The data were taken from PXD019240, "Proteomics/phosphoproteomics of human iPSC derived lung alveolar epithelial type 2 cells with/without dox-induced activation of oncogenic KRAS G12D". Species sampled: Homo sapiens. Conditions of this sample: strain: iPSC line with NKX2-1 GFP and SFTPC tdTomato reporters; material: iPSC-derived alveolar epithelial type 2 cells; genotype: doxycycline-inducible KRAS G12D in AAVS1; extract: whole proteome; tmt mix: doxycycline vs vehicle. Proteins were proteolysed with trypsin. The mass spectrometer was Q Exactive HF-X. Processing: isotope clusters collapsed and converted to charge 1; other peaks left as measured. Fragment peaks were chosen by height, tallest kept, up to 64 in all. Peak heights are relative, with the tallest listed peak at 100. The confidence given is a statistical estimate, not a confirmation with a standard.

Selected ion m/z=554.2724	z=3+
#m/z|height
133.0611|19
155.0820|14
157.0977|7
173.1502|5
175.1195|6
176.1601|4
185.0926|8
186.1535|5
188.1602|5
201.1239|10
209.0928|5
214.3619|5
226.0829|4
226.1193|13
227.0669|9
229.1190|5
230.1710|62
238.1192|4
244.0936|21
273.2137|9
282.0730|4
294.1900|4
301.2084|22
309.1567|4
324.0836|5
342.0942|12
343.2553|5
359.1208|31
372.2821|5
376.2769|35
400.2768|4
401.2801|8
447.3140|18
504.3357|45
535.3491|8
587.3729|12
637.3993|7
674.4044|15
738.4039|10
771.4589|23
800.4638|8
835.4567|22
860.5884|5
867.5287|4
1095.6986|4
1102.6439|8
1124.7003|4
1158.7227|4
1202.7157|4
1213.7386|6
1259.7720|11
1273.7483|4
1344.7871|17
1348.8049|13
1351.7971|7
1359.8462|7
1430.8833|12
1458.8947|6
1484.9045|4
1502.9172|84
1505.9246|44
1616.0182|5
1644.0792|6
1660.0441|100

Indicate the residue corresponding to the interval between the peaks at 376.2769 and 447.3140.
With a residue mass of 71.0371, alanine (A) matches the gap of 71.0371.

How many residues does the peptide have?
A total of 14 residues.

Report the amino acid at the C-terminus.
Lysine [K].

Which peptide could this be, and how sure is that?
DQDLEPGAPSM[+15.9949]GAK[+229.1629]
Probability correct: 0.99

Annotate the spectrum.
y1: 376.28
y2: 447.31
y3: 504.34
y5: 738.40
y6: 835.46
b2: 244.09
b3: 359.12
y4-CH4SO: 587.37
y5-CH4SO: 674.40
y6-CH4SO: 771.46
b2-H2O: 226.08
b2-NH3: 227.07
b3-NH3: 342.09
PGA internal: 226.12
intact tag: 230.17

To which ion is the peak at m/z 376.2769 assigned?
At m/z 376.2769: y1, corresponding to the last residue (K), charge 1+.

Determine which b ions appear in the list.
b2 and b3.